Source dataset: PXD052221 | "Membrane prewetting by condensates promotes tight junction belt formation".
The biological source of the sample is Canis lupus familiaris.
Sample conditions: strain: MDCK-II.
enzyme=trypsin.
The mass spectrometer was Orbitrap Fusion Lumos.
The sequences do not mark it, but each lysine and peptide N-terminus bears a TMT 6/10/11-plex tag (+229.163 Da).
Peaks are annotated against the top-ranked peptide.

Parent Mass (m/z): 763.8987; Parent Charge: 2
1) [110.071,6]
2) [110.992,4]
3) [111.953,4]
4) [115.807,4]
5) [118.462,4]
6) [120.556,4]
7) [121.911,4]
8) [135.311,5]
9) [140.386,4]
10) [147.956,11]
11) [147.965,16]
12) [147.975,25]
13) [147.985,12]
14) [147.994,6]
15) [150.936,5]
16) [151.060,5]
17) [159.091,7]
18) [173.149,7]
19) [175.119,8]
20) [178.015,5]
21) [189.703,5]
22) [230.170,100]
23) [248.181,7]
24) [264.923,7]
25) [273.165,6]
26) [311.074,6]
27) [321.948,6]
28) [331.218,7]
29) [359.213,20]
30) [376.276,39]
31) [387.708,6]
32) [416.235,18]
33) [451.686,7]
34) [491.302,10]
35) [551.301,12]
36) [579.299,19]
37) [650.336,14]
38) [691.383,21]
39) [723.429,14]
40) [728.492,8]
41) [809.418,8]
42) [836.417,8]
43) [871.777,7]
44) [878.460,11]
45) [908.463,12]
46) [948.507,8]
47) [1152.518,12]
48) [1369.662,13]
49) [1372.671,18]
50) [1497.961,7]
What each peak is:
mz,ion
159.09,imm. W
230.17,whole tag
331.22,a(1)
359.21,b(1)
376.28,y(1)
416.24,b(2)
491.30,y(2)
551.30,a(3)
579.30,b(3)
650.34,b(4)
691.38,y(4)
836.42,b(5)
948.51,y(6)
Best hit: EGYAWAEDK
Confidence: 0.99
Also possible: -
Molecular formula: C64[13C]8H105N13[15N]2O21; Explained intensity: 49%; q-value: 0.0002; Source protein: RNA-splicing ligase RtcB homolog (RTCB, A0A8C0RZD5); Residues: 182-190; Protein's organism: Canis lupus; Neutral mass: 1525.783 Da; Order not fixed by the main ion series: A6-E7